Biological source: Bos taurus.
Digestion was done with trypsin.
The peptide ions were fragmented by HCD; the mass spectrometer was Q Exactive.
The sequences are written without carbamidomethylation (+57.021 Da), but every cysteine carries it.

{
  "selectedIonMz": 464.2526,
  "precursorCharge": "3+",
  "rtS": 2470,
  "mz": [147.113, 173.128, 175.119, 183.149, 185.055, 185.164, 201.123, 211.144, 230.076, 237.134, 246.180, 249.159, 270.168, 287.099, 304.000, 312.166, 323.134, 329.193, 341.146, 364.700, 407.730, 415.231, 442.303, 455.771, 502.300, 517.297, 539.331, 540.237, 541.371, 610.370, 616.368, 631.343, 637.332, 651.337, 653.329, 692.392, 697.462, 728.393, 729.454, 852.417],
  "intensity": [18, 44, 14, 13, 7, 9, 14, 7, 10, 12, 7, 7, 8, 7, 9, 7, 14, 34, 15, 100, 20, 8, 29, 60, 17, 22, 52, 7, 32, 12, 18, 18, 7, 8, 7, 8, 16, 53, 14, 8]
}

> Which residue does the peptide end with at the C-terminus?
Arginine, R.

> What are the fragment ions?
175.119 -> y1; 270.168 -> y5++; 312.166 -> y3-NH3; 329.193 -> y3; 539.331 -> y5; 540.237 -> b5; 610.370 -> y6; 637.332 -> y12-H2O++; 653.329 -> b6; 852.417 -> b8

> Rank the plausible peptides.
VSHSELQAPIPGR (confident, 99%)
Probable second peptide in the scan: DNGVVPVVK [z=2] - 147.113 -> y1; 230.076 -> b2; 246.180 -> y2; 287.099 -> b3; 442.303 -> y4; 541.371 -> y5; 697.462 -> y7